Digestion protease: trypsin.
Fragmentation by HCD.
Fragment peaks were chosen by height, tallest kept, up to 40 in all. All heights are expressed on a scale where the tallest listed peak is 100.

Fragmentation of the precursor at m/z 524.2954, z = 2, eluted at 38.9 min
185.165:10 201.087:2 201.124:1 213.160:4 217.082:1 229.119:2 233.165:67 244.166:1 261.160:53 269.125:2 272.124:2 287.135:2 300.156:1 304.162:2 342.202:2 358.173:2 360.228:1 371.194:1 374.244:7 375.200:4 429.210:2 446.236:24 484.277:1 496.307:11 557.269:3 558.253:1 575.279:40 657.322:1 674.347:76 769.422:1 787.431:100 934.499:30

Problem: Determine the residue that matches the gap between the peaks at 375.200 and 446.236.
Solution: The residue matching the gap of 71.036 is alanine (A), residue mass 71.037.

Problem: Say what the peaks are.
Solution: y2 (304.162); y3 (375.200); y4 (446.236); y5 (575.279); y6 (674.347); y7 (787.431); y8 (934.499); b2 (261.160); b3 (374.244); y2-NH3 (287.135); y3-NH3 (358.173); y4-NH3 (429.210); y5-H2O (557.269); y5-NH3 (558.253); y6-NH3 (657.322); y7-H2O (769.422); a2 (233.165); IV-CO internal (185.165); EA internal (201.087); VE-CO internal (201.124); IV internal (213.160); VE internal (229.119); EAA internal (272.124); VEA internal (300.156); IVE internal (342.202); FIV internal (360.228); VEAA internal (371.194)

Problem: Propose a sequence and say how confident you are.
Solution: IFIVEAAER (99%)

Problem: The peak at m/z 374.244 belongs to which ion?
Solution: It is b3 at m/z 374.244: the first 3 residues (IFI), charge 1+.